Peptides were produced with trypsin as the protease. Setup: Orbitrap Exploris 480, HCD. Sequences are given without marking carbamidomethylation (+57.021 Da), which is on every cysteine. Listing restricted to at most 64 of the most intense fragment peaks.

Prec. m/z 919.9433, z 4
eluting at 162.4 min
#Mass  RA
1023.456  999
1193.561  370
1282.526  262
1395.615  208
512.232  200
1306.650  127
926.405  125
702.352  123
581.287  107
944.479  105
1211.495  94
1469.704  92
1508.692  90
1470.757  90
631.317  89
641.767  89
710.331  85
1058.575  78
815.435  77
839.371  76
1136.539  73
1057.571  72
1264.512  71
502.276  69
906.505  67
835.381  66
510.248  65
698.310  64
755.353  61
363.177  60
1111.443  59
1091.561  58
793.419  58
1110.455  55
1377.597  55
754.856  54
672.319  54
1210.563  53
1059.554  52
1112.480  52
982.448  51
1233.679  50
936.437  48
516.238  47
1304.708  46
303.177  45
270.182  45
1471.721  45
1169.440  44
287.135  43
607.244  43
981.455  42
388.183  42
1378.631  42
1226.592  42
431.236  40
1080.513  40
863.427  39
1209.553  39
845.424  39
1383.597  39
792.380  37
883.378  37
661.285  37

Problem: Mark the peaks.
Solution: 363.177 y3 | 510.248 y4 | 581.287 y5 | 710.331 y6 | 839.371 y7 | 926.405 y8 | 1023.456 y9 | 512.232 y9++ | 1136.539 y10 | 1193.561 y11 | 1306.650 y12 | 1469.704 y13 | 672.319 b7 | 835.381 b8 | 936.437 b9 | 1211.495 b11 | 1282.526 b12 | 1395.615 b13 | 1508.692 b14 | 1264.512 b12-H2O | 1377.597 b13-H2O | 287.135 SAQ internal | 661.285 PSEEAF internal

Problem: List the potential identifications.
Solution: {"LIGDSGEYTCDALIIATGASAQYLGLPSEEAFMGR": 0.99}
Further peaks fit a co-eluting peptide: DPPFDM[Oxidation]EYVTSTWLLELAEAQGAR, charge 3, m/z 919.10; its peaks: 303.177 y3 | 431.236 y4 | 502.276 y5 | 631.317 y6 | 702.352 y7 | 815.435 y8 | 944.479 y9